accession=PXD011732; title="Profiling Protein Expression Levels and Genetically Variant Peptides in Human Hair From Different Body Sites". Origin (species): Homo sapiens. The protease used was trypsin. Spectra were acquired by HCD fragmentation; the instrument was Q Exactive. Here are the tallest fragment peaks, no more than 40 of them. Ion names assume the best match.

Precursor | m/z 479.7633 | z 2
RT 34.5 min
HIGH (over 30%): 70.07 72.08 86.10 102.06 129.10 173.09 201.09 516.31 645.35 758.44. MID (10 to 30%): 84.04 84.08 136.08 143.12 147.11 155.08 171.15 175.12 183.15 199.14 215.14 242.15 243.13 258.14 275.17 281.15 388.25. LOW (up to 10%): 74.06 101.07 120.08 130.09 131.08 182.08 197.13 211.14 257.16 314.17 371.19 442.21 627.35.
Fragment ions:
m/z 147.11: y1 +K
m/z 275.17: y2 +Q
m/z 388.25: y3 +L
m/z 516.31: y5 +GA
m/z 645.35: y6 +E
m/z 758.44: y7 +L
m/z 201.09: b2 +AE
m/z 314.17: b3 +L
m/z 129.10: y1-H2O
m/z 130.09: y1-NH3
m/z 257.16: y2-H2O
m/z 258.14: y2-NH3
m/z 627.35: y6-H2O
m/z 173.09: a2
m/z 215.14: internal-EL-CO
m/z 242.15: internal-LQ
m/z 243.13: internal-EL
m/z 371.19: internal-LEGA
m/z 84.04: imm. E-H2O
m/z 84.08: imm. K-NH3
m/z 86.10: imm. L/I
m/z 101.07: imm. Q
m/z 102.06: imm. E
Possible peptides:
1. AELEGALQK [near certain]
PTMs: none
Theoretical neutral mass: 957.5131 Da
Error: -1.1 ppm
Cleavages seen: 6 of 8
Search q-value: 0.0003
Measured neutral mass: 957.512 Da
Peptide ends: one end was not made by the enzyme
Stretches of unproven order: A1-E2, G5-A6